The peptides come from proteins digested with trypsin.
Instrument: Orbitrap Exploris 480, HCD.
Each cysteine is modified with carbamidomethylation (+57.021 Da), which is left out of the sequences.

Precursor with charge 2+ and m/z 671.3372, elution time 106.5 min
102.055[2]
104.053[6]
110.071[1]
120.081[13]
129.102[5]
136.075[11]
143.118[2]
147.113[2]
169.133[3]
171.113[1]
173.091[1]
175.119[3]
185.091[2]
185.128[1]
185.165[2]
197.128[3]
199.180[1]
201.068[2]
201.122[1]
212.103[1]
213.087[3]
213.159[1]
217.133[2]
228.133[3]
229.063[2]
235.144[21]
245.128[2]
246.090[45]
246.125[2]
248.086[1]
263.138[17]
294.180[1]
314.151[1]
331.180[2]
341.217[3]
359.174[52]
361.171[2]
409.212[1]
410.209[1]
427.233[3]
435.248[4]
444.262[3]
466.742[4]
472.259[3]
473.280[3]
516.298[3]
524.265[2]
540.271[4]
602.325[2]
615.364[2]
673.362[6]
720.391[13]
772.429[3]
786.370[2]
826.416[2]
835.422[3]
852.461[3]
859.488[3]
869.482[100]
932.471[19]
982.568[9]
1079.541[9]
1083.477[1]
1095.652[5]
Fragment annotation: 102.055 [Imm-E]; 120.081 [Imm-F]; 129.102 [y1-H2O]; 136.075 [Imm-Y]; 147.113 [y1]; 235.144 [a2]; 245.128 [b2-H2O]; 263.138 [b2]; 294.180 [y2]; 409.212 [y7-H2O²⁺]; 410.209 [b3]; 466.742 [y8²⁺]; 524.265 [y4]; 540.271 [y9²⁺]; 720.391 [y6]; 835.422 [y7]; 932.471 [y8]; 1079.541 [y9]
Hits: {"YVFPDPVTEFK": "secure"}
Modifications: none
Molecular formula: C66H92N12O18
Monoisotopic mass: 1340.6653 Da
Bonds covered: 7 of 10
Measured neutral mass: 1340.660 Da
Likely interfering peptide: MNLLPVAEALNR [z=2] - 175.119 [y1]; 246.090 [b2]; 359.174 [b3]; 472.259 [b4]; 473.280 [y4]; 602.325 [y5]; 673.362 [y6]; 772.429 [y7]; 869.482 [y8]; 982.568 [y9]; 1095.652 [y10]